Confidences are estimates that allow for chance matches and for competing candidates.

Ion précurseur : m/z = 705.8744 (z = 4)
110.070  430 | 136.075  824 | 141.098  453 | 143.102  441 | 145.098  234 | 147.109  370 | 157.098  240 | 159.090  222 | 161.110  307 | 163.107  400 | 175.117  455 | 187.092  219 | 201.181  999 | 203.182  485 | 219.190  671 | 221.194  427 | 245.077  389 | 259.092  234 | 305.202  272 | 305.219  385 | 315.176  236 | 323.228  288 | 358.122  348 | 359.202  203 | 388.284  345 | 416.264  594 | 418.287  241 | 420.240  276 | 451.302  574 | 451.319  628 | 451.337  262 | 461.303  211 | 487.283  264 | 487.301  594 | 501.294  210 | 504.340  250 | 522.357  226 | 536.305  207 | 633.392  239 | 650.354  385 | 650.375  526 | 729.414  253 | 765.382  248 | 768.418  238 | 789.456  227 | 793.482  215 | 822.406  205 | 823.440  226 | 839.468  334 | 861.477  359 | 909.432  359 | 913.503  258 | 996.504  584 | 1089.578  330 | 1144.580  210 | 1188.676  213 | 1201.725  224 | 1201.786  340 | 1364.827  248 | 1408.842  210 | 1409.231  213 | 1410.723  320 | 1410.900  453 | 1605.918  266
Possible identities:
  (+42.01)-ADEAK(+304.21)AK(+304.21)GNAAFSSGDYAAAVR [0.99]
Mods: acetylation on the N-terminus, an iTRAQ 8-plex tag on K5 and an iTRAQ 8-plex tag on K7 | Elemental formula: C108[13C]14H194N34[15N]2O40 | Calculated mass: 2819.4663 Da | Precursor mass error: +0.8 ppm | Intensity explained: 24% | Bonds covered: 13 of 21 | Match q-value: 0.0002
Peak assignments:
m/z 136.075: imm. Y
m/z 175.117: y1
m/z 358.122: b3
m/z 416.264: y4
m/z 487.301: y5
m/z 536.305: b10+++
m/z 650.354: y6
m/z 765.382: y7
m/z 768.418: b9++
m/z 822.406: y8
m/z 839.468: b11++
m/z 861.477: b5
m/z 909.432: y9
m/z 1364.827: b7

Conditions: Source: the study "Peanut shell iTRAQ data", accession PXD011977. Source species: Arachis hypogaea. Sample details: run type: fraction series; material: shell; extract: high-pH reversed-phase peptide fraction; itraq channels: mixed treatment conditions. The proteins underwent trypsin digestion. The instrument in this experiment was TripleTOF 5600.